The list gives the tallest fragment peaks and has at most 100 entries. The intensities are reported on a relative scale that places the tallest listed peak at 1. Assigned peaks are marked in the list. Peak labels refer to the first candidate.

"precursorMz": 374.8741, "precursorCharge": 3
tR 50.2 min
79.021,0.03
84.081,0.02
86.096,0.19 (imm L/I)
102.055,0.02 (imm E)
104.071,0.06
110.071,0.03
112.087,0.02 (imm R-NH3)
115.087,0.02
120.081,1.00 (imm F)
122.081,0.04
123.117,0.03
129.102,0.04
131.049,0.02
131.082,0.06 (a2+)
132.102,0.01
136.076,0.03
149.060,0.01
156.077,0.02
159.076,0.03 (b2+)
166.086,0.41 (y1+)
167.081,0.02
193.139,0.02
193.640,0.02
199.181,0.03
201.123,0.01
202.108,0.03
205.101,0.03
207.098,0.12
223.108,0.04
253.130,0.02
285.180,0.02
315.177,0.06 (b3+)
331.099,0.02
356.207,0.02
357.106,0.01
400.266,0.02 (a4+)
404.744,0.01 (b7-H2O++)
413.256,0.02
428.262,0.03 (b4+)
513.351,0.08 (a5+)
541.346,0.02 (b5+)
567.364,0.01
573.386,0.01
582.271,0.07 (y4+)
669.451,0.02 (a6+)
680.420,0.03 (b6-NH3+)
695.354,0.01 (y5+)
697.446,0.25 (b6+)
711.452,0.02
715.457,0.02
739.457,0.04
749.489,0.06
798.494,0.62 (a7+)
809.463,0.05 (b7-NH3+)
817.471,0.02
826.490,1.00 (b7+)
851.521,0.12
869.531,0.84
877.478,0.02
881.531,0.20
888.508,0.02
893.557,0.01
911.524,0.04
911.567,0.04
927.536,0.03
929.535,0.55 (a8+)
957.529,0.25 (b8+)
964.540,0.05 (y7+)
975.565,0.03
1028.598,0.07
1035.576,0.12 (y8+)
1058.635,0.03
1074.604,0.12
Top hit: SARLIREMF [near certain]
Mods: none | Formula: C49H83N15O13S | Error: -1.0 ppm | Share of listed intensity explained: 66% | Backbone bonds with an ion: 8 of 8 | Source protein: 26S proteasome regulatory subunit 10B (PSMC6, P62333) | Protein positions: 211-219 | Taxon: Homo sapiens | Measured neutral mass: 1121.600 Da

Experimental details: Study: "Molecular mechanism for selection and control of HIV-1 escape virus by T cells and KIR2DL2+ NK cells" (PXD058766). Organisms in this study: Homo sapiens and Human immunodeficiency virus 1. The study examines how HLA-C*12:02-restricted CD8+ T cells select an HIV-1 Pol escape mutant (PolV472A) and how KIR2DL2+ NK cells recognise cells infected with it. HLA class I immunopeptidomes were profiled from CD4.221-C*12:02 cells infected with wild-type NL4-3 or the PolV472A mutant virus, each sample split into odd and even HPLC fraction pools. Recorded for this sample: strain: CD4.221-C*12:02; material: B lymphoblastoid cells; treatment: HIV-1 NL4-3 PolV472A infection; genotype: virus Pol V472A mutant; time: 3 days post infection; extract: HLA class I peptides (W6/32 immunoprecipitation); fraction: even fraction pool. The peptides under study were measured in the absence of a protease digestion step. Acquired on Q Exactive HF.